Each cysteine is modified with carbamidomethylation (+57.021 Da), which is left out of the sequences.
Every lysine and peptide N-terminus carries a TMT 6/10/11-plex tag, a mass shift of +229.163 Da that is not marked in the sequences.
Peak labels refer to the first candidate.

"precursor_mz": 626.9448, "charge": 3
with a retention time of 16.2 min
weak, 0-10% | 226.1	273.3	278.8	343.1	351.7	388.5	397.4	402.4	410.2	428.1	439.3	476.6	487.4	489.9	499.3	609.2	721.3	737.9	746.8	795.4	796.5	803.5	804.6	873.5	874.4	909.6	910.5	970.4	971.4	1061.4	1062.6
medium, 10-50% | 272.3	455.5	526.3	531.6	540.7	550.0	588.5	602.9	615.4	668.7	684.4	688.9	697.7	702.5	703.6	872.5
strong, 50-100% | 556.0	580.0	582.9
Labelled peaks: y2 at 272.3, y3 at 439.3, y8 2+ at 455.5, b3 at 487.4, y9-H3PO4 2+ at 489.9, y5-H3PO4 at 499.3, y4 at 526.3, y10-H3PO4 2+ at 540.7, y6 at 684.4, y13-H3PO4 2+ at 697.7, b5 at 702.5, b5 13C at 703.6, b6 at 803.5, b7-H3PO4 at 872.5, b7-H3PO4 13C at 873.5, y8 at 909.6, y8 13C at 910.5
Call: ASVSQTS(ph)PQSASS(ph)PR [fairly high] or ASVSQTSPQS(ph)ASS(ph)PR [very low]
Too few site-determining ions to place the modification firmly.
Modified residues: phosphorylation on S7 and phosphorylation on S13 | Elemental formula: C67[13C]4H122N21[15N]O33P2 | Calculated mass: 1877.8124 Da | Error: +0.1 ppm | Matched intensity: 32% | Bond coverage: 8 of 14 | From protein: RB1-inducible coiled-coil protein 1 (RB1CC1, Q8TDY2) | Species: Homo sapiens | Neutral mass: 1877.813 Da

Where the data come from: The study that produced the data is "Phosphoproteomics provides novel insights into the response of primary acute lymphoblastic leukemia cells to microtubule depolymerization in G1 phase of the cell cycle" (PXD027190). The biological source of the sample is Homo sapiens. Sample conditions: strain: ALL-5 primary acute lymphoblastic leukemia cells; material: cells (G1 phase, elutriated); health: acute lymphoblastic leukemia; medium: Iscove's Modified Dulbecco's Medium with supplements; extract: phosphopeptide enriched (TiO2 and Fe-NTA). Digestion protease: trypsin. What were the spectra measured on? Orbitrap Fusion Lumos. Fragment tolerance: 0.5 m/z.